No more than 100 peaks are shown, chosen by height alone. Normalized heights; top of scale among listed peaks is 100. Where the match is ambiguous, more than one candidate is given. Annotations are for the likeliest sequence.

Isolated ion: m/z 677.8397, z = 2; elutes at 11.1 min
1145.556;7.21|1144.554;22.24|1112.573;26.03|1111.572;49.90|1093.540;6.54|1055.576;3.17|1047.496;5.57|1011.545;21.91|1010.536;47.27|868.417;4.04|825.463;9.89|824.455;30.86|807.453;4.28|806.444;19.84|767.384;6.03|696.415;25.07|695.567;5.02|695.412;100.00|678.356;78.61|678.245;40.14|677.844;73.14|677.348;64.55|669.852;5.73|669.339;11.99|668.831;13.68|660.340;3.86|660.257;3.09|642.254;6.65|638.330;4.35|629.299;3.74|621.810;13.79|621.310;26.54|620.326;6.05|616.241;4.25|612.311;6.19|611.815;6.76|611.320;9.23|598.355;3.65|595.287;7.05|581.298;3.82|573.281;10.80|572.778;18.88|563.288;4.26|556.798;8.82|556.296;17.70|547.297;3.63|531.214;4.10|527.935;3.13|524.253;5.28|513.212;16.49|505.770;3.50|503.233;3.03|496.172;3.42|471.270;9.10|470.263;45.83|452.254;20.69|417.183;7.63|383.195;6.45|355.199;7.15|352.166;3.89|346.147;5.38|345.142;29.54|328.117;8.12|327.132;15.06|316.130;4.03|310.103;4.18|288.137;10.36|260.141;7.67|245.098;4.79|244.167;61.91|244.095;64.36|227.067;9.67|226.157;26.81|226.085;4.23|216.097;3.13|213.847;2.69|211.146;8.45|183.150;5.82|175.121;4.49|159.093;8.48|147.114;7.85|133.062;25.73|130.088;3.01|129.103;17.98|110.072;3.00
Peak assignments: y1 at 147.114; y2 at 244.167; y4 at 470.263; y5 at 598.355; y6 at 695.412; y7 at 824.455; y8 at 1010.536; y8 2+ at 505.770; y9 at 1111.572; y9 2+ at 556.296; y10 2+ at 620.326; b2 at 244.095; b3 at 345.142; b5 at 660.257; y1-H2O at 129.103; y1-NH3 at 130.088; y2-H2O at 226.157; y3-H2O at 355.199; y4-H2O at 452.254; y7-H2O at 806.444; y9-H2O 2+ at 547.297; y10-H2O 2+ at 611.320; b2-H2O at 226.085; b2-NH3 at 227.067; b3-H2O at 327.132; b3-NH3 at 328.117; b4-H2O at 513.212; b5-H2O at 642.254; a2 at 216.097; precursor-H2O 2+ at 668.831; precursor 2+ at 677.844; internal TW-CO at 260.141; internal TW at 288.137; internal WE at 316.130; imm W at 159.093; b2 13C at 245.098; b3 13C at 346.147; y4 13C at 471.270; y9 2+ 13C at 556.798; y6 13C at 696.415; y7-H2O 13C at 807.453; y7 13C at 825.463; y8 13C at 1011.545; y9 13C at 1112.573
Putative peptide: DQTWEPKPEPK
Match confidence: almost certain
Modifications: none
Monoisotopic mass: 1353.6565 Da
Bonds covered: 9 of 10
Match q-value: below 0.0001
Taxon: Acididesulfobacillus acetoxydans
Measured neutral mass: 1353.665 Da

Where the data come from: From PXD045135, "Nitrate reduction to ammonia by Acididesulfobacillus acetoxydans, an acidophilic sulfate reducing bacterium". Biological source: Acididesulfobacillus acetoxydans. The sample: strain: DSM 29876; material: cells; medium: anoxic basal medium with glycerol and yeast extract; time: mid-exponential phase; treatment: nitrate as electron acceptor (20 mM nitrate). The digestion used trypsin. How were the spectra acquired? On Orbitrap Exploris 480, using HCD.